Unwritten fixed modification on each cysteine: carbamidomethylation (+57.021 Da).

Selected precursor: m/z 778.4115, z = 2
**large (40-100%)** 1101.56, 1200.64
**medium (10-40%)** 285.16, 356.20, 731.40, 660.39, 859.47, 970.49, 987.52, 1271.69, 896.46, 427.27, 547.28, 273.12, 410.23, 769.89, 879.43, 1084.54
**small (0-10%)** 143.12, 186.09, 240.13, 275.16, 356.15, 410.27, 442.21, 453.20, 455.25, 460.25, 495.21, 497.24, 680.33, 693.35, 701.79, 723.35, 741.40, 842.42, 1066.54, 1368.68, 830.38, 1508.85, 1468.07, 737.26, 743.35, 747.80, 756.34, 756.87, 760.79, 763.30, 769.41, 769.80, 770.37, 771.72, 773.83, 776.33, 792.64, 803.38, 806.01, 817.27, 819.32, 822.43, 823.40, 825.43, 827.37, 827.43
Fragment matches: 460.25 [y4], 547.28 [y5 +S], 731.40 [y7 +AI], 859.47 [y8 +Q], 987.52 [y9 +Q], 1101.56 [y10 +N], 1200.64 [y11 +V], 1271.69 [y12 +A], 285.16 [b3 +GIN], 455.25 [b5 +AV], 825.43 [b8 +NQQ], 896.46 [b9 +A], 842.42 [y8-NH3], 970.49 [y9-NH3], 1084.54 [y10-NH3], 1368.68 [y13-NH3], 741.40 [y14-NH3++], 680.33 [b7-NH3], 879.43 [b9-NH3], 143.12 [a2], 427.27 [a5], 769.41 [prec-H2O++], 769.89 [prec-NH3++], 186.09 [internal-NA], 273.12 [internal-SNA], 442.21 [internal-NQQA]
Hits:
  GINAVNQQAISNAQK - 99%
Mods: none | Formula: C64H110N22O23 | Calculated mass: 1554.8114 Da | Mass error: -1.9 ppm | Explained intensity: 64% | Backbone bonds with an ion: 9 of 14 | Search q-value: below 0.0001 | Stretches of unproven order: G1-N3, N12-K15

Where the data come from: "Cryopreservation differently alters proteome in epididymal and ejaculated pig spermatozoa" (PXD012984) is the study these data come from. Origin (species): Sus scrofa domesticus. The sample: material: spermatozoa. The protease here was trypsin. Source instrument: TripleTOF 5600.